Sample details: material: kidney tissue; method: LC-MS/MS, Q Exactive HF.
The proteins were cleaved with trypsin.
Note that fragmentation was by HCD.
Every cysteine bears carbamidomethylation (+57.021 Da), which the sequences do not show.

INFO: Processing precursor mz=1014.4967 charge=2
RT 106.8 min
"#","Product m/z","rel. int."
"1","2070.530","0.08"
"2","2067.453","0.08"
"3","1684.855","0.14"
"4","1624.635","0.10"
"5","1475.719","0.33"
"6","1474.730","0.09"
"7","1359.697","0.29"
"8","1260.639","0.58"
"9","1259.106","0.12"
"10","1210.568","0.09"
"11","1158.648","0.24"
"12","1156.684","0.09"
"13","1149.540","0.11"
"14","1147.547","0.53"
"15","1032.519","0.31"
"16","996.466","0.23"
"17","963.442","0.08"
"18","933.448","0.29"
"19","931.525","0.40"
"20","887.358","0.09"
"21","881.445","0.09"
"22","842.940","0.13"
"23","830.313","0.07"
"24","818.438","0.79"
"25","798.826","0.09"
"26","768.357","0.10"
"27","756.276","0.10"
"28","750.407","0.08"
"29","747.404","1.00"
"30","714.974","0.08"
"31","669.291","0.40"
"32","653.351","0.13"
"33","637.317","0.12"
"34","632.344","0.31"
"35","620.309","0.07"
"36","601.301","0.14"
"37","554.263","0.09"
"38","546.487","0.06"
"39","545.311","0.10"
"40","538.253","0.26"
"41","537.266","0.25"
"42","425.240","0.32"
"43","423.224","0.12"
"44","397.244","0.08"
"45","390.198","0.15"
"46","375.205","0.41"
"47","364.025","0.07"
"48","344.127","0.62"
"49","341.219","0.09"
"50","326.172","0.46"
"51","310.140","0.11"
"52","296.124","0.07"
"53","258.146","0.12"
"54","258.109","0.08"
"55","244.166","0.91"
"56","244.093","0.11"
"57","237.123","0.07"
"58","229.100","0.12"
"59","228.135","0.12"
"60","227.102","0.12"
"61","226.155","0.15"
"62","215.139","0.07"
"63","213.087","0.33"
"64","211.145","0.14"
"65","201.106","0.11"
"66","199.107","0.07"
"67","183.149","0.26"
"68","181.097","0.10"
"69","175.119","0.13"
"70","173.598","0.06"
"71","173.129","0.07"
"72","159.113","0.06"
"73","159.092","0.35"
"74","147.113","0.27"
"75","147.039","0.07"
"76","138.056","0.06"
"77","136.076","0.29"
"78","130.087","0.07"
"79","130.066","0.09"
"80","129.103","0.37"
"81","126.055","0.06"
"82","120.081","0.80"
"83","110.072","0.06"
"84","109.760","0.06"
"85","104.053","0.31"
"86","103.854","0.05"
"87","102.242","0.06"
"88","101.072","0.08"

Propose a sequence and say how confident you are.
MPDPLDVIDVDWSGLMPK
P(correct): 0.99

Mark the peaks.
147.113,y(1) +K
244.166,y(2) +P
375.205,y(3) +M
545.311,y(5) +GL
632.344,y(6) +S
933.448,y(8) +DW
1032.519,y(9) +V
1147.547,y(10) +D
1260.639,y(11) +I
1359.697,y(12) +V
1474.730,y(13) +D
1684.855,y(15) +PL
842.940,y(15)²⁺
229.100,b(2) +MP
344.127,b(3) +D
554.263,b(5) +PL
669.291,b(6) +D
768.357,b(7) +V
881.445,b(8) +I
996.466,b(9) +D
1210.568,b(11) +VD
129.103,y(1)-H2O
130.087,y(1)-NH3
226.155,y(2)-H2O
201.106,a(2)
183.149,PL-CO internal
211.145,PL internal
213.087,PD internal
258.146,SGL internal
310.140,PDP internal
326.172,DPL internal
423.224,PDPL internal
425.240,PLDV internal
538.253,PDPLD internal
637.317,PDPLDV internal
653.351,PLDVID internal
104.053,imm M
159.092,imm W

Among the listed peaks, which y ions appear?
y1, y2, y3, y5, y6, y8, y9, y10, y11, y12, y13 and y15.

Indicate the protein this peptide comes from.
Zinc finger CCCH domain-containing protein 13 (ZC3H13, Q5T200), residues 1489 to 1506.

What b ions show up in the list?
b2, b3, b5, b6, b7, b8, b9 and b11.

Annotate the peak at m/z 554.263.
At m/z 554.263: b(5), corresponding to the first 5 residues (MPDPL), charge 1+.